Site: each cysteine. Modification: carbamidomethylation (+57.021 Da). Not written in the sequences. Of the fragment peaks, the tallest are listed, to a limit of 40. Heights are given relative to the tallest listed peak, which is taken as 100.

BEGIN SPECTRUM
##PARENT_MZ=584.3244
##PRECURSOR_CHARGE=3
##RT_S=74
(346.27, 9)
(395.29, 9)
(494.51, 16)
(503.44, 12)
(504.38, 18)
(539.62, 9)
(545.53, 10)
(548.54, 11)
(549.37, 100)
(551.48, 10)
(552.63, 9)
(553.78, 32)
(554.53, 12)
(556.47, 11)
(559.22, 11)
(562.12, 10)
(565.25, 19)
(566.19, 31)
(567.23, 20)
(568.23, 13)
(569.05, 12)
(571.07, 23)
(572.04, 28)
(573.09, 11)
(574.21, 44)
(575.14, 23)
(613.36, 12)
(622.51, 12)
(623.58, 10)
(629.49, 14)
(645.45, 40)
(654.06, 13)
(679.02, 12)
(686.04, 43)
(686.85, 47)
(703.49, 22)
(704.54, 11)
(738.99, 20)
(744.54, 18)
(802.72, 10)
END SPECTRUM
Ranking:
1) [+26.0157]-VGVIVGAEQQVAEVAQK | leaning, 65%
Neutral mass: 1749.951 Da
Marked peaks: y3 at 346.27 | b4 at 395.29 | b5 at 494.51 | b10++ at 504.38 | b6 at 551.48 | b11++ at 553.78 | y5 at 574.21 | b7 at 622.51 | y12++ at 629.49 | y6 at 645.45 | b13++ at 654.06 | y13++ at 679.02 | b14++ at 703.49 | b15++ at 738.99 | y7 at 744.54

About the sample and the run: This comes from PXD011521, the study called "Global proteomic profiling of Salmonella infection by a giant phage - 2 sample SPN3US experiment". For digestion, trypsin was used. Mass spectrometer used: LTQ Orbitrap Velos. Expect fragment mass errors of up to 0.5 m/z.